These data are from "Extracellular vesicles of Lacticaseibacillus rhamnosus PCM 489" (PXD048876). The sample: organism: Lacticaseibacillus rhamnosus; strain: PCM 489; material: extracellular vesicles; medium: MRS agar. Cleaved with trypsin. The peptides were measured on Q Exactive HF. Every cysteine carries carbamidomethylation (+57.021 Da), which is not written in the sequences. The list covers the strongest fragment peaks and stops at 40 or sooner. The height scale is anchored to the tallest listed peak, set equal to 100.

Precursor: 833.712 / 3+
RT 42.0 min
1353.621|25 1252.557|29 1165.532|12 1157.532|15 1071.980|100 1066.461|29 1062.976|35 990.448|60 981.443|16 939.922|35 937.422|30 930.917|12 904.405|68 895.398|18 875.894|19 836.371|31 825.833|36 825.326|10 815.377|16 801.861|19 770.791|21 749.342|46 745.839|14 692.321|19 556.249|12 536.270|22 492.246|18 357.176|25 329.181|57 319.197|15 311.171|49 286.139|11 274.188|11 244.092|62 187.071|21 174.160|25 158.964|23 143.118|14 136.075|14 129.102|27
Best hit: ADGIYTAGPYHTSVETSGGNSDATK - 0.99
Modified residues: none; Share of listed intensity explained: 73%; Bond coverage: 17 of 24; Measured neutral mass: 2498.114 Da; Order taken from the database: A1-D2, P9-Y10, G19-D22, A23-K25
Peak assignments: {"y1-H2O+": 129.102, "imm(Y)": 136.075, "b2+": 187.071, "b3+": 244.092, "int DGI": 286.139, "y3+": 319.197, "a4+": 329.181, "b4+": 357.176, "b7+": 692.321, "y15++": 745.839, "b8+": 749.342, "y9+": 836.371, "b17++": 875.894, "b18-H2O++": 895.398, "b18++": 904.405, "y19-H2O++": 930.917, "y10+": 937.422, "y19++": 939.922, "y20++": 990.448, "y21-H2O++": 1062.976, "y11+": 1066.461, "y21++": 1071.980, "y12+": 1165.532, "y13+": 1252.557, "y14+": 1353.621}